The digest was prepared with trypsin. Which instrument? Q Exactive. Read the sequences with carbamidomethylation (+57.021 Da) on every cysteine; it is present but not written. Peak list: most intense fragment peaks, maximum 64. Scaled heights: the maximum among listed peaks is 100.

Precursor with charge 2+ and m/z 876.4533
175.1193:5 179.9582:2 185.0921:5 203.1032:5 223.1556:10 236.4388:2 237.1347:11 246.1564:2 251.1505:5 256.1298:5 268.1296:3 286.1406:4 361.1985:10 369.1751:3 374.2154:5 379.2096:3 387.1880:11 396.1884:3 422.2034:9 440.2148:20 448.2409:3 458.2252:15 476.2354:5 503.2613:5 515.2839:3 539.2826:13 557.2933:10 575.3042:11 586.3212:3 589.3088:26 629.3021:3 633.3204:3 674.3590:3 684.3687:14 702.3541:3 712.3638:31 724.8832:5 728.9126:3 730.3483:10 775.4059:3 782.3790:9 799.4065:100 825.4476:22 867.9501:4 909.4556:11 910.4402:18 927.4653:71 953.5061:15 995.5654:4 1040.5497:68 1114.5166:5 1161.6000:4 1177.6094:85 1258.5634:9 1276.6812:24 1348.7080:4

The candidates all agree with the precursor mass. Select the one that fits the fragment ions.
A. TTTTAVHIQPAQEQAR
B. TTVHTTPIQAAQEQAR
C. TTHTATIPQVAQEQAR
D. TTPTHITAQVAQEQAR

A fits best.

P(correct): 0.99
Labelled peaks: 175.1193 y1 | 185.0921 b2-18 | 203.1032 b2 | 223.1556 internal HI-28 | 237.1347 internal VH | 246.1564 y2 | 251.1505 internal HI | 286.1406 b3-18 | 374.2154 y3 | 379.2096 internal HIQ | 387.1880 b4-18 | 448.2409 a5 | 458.2252 b5-18 | 476.2354 b5 | 503.2613 y4 | 557.2933 b6-18 | 575.3042 b6 | 589.3088 y10(2+) | 674.3590 y12(2+) | 684.3687 a7 | 702.3541 y6 | 712.3638 b7 | 724.8832 y13(2+) | 775.4059 y14(2+) | 782.3790 y7-17 | 799.4065 y7 | 825.4476 b8 | 867.9501 prec-17(2+) | 909.4556 y8-18 | 910.4402 y8-17 | 927.4653 y8 | 953.5061 b9 | 1040.5497 y9 | 1177.6094 y10 | 1276.6812 y11